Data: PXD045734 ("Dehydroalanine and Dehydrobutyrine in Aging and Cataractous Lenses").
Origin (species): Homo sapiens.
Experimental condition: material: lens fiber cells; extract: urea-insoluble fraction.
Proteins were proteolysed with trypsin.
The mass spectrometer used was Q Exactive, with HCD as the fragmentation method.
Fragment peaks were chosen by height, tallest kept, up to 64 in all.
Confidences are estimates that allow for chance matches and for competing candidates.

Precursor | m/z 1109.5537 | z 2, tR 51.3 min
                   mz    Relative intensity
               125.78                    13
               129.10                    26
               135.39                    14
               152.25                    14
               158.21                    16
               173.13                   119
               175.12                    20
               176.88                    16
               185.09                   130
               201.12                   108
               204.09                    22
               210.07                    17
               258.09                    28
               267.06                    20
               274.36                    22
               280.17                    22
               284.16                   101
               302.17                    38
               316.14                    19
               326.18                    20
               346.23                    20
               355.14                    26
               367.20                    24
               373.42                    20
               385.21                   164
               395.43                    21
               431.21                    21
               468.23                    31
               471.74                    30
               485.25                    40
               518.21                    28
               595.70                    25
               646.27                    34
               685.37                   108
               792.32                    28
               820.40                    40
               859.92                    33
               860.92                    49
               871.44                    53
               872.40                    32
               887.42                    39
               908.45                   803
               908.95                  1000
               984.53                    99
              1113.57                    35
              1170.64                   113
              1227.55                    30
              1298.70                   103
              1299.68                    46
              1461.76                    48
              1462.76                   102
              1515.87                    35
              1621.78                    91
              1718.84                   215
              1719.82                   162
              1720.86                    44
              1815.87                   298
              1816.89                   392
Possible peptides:
1. SLTTPPC[+57.0215]YQSVLWTVFYR (99%)
Theoretical neutral mass: 2217.0929 Da; Precursor mass error: -0.0 ppm; Backbone bonds with an ion: 13 of 17; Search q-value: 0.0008; From protein: Carbonic anhydrase 14 (CA14, Q9ULX7); Location: 215-232; Organism: Homo sapiens; Measured neutral mass: 2217.093 Da; Termini: one end was not made by the enzyme
Ions assigned: y1 175.12; y3 485.25; y5 685.37; y6 871.44; y7 984.53; y9 1170.64; y10 1298.70; y11 1461.76; y12 1621.78; y13 1718.84; y13^2 859.92; y14 1815.87; y14^2 908.45; b2 201.12; b3 302.17; y3-NH3 468.23; b3-H2O 284.16; b4-H2O 385.21; a2 173.13; int PC[+57.0215] 258.09; int PPC[+57.0215] 355.14; int PPC[+57.0215]Y 518.21; int PPC[+57.0215]YQ 646.27; y14^2+i 908.95